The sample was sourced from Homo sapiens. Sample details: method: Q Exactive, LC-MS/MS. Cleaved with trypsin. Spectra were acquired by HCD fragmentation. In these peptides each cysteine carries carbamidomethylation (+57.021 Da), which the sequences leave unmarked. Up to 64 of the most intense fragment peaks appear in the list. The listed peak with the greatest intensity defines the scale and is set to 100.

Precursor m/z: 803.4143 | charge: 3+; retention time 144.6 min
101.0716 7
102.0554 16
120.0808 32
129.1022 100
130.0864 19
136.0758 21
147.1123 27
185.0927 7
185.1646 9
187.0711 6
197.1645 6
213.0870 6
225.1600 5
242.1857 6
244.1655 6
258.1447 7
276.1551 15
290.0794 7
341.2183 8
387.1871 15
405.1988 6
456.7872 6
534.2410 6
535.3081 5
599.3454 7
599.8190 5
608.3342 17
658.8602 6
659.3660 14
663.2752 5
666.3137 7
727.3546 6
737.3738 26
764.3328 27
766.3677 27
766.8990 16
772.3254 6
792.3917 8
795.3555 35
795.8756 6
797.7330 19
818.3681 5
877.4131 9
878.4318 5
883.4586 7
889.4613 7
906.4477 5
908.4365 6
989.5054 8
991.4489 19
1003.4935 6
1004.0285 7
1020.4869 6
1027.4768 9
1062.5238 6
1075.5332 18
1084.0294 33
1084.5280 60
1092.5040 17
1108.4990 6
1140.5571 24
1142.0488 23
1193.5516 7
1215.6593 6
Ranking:
1) KLLEDRIAEFTTNLTEEEEK - 99%
Calculated monoisotopic mass: 2407.2118 Da | Share of listed intensity explained: 59% | Bonds covered: 14 of 19 | Order not fixed by the main ion series: E4-D5, R6-F10
Peak annotations:
129.1022 → y1-H2O
1084.5280 → y18^2+i
1084.0294 → y18^2
120.0808 → Imm-F
764.3328 → y6
147.1123 → y1
1140.5571 → y19^2
991.4489 → y8
797.7330 → prec-NH3^3
130.0864 → y1-NH3
1092.5040 → y9
608.3342 → b10^2
102.0554 → Imm-E
276.1551 → y2
387.1871 → y3-H2O
877.4131 → y7
1027.4768 → y17^2
258.1447 → y2-H2O
599.3454 → b5
1193.5516 → y10
1215.6593 → b10
658.8602 → b11^2
534.2410 → y4
242.1857 → b2
405.1988 → y3
599.8190 → b10-NH3^2
663.2752 → y5
225.1600 → b2-NH3